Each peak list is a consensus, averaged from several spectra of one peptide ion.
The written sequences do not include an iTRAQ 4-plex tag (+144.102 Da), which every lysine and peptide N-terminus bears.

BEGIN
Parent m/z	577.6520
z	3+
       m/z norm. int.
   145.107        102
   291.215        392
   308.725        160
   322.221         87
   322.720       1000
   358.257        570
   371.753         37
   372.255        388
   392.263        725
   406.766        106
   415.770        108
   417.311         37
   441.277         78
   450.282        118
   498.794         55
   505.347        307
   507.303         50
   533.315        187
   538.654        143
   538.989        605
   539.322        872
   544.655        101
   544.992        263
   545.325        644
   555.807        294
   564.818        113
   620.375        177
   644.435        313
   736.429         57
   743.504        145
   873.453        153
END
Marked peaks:
291.215	y1 +K
392.263	y2 +T
505.347	y3 +I
620.375	y4 +D
417.311	b1 +K
644.435	b3 +LN
322.720	b3(2+)
743.504	b4 +V
372.255	b4(2+)
415.770	b5(2+) +S
406.766	b5-H2O(2+)
450.282	b6-H3PO4(2+)
507.303	b7-H3PO4(2+)
564.818	b8-H3PO4(2+)
544.992	prec-H3PO4(3+)
145.107	whole tag
Sequence: KLNVSS(ph)NDITK
ID confidence: 55%
Close rivals: KLNVS(ph)SNDITK, probability 45%
Positional isomers that this scan does not fully resolve.

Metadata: The sample analysed here came from Plasmodium falciparum. How were the ions fragmented? By HCD.